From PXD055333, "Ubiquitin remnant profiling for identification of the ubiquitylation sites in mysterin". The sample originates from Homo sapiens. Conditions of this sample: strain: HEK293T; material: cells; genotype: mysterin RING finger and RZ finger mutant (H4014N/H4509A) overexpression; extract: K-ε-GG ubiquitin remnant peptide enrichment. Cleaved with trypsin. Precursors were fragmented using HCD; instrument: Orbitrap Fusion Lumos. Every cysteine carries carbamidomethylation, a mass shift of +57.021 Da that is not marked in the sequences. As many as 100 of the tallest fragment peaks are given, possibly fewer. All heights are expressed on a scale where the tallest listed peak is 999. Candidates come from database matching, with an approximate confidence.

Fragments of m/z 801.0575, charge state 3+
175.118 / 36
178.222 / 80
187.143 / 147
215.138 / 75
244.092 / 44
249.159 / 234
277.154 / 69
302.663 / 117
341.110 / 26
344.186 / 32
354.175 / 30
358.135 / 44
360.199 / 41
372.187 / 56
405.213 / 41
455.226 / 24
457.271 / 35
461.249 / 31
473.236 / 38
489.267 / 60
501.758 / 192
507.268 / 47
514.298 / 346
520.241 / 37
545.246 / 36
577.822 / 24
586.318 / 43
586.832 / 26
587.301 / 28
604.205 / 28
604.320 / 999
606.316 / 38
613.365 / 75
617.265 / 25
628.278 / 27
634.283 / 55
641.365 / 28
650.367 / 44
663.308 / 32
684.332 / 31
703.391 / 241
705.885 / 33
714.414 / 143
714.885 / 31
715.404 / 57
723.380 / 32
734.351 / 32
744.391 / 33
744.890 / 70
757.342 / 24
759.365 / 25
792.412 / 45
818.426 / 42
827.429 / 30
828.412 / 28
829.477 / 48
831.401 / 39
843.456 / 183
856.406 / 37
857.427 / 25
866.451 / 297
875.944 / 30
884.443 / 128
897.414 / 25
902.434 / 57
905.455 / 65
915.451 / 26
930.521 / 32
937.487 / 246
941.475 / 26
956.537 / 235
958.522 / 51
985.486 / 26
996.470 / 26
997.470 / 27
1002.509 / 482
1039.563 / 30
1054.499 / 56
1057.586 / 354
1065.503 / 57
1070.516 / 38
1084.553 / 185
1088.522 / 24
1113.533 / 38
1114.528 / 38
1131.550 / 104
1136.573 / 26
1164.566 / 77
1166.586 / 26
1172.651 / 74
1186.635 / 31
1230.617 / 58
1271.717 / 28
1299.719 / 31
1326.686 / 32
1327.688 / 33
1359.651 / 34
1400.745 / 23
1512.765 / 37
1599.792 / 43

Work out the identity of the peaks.
175.118 is y1 +R; 360.199 is y4 +GAG; 507.268 is y5 +F; 604.320 is y6 +P; 302.663 is y6^2; 703.391 is y7 +V; 866.451 is y8 +Y; 937.487 is y9 +A; 1084.553 is y10 +F; 1326.686 is y11 +K[+114.0429]; 1512.765 is y13 +GE; 1599.792 is y14 +S; 884.443 is y16^2 +PA; 277.154 is b2 +YL; 405.213 is b3 +Q; 520.241 is b4 +D; 634.283 is b5 +N; 1054.499 is y19-NH3^2; 249.159 is a2; 358.135 is QDN internal; 461.249 is K[+114.0429]FA internal; 684.332 is PASGEK[+114.0429] internal; 1327.688 is y11 isotope

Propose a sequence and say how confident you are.
YLQDNPASGEK[+114.0429]FAYVPFGAGR (confidence 0.99)

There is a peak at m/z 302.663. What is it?
At m/z 302.663 the ion is y6^2, which denotes the last 6 residues (PFGAGR), charge 2+.

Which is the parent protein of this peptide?
Lanosterol 14-alpha demethylase (CYP51A1, Q16850), residues 432 to 452.

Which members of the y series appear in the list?
y1, y4, y5, y6, y7, y8, y9, y10, y11, y13, y14 and y16.

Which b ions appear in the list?
b2, b3, b4 and b5.